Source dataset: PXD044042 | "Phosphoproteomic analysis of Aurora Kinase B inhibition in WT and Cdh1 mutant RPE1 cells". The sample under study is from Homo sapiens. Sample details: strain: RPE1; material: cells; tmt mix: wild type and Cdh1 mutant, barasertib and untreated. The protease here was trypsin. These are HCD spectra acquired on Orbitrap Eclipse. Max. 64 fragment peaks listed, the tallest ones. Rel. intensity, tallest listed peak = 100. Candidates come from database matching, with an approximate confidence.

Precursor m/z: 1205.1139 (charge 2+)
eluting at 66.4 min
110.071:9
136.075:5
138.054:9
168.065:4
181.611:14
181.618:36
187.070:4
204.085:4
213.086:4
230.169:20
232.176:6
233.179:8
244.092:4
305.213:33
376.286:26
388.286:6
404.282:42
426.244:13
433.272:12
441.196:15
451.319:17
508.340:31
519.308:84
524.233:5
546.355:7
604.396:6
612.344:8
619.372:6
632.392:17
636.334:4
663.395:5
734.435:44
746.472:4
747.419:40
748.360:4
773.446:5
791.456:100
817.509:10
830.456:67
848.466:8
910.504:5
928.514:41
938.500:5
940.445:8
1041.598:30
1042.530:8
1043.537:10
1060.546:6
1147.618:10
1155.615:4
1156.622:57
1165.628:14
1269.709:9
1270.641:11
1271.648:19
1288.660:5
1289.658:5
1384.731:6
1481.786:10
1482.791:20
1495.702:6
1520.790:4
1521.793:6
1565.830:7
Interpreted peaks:
y1 451.319
y2 508.340
y4 734.435
y5 791.456
y6 928.514
y7 1041.598
y8 1156.622
y9 1269.709
y10 1384.731
y11 1481.786
b1 404.282
b2 519.308
b3 632.392
b4 747.419
y3-18 619.372
y5-18 773.446
y6-18 910.504
b5-98 830.456
b7-98 1042.530
b8-98 1155.615
b9-98 1270.641
b11-98 1520.790
a1 376.286
a3 604.396
EG internal 187.070
PD internal 213.086
PDID internal 441.196
immonium H 110.071
cleaved tag 305.213
b7-98 M+1 1043.537
b11-98 M+1 1521.793
Call: [TMTpro]-VDIDT[Phospho]PDIDIHGPEGK[TMTpro]
How sure: secure, 99%
PTMs: a TMTpro tag on the N-terminus, phosphorylation on T5 and a TMTpro tag on K16 | Precursor mass error: +0.4 ppm | Intensity explained: 71% | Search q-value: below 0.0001 | Protein match: Neuroblast differentiation-associated protein AHNAK (AHNAK, Q09666) | Taxon: Homo sapiens | Neutral mass: 2408.213 Da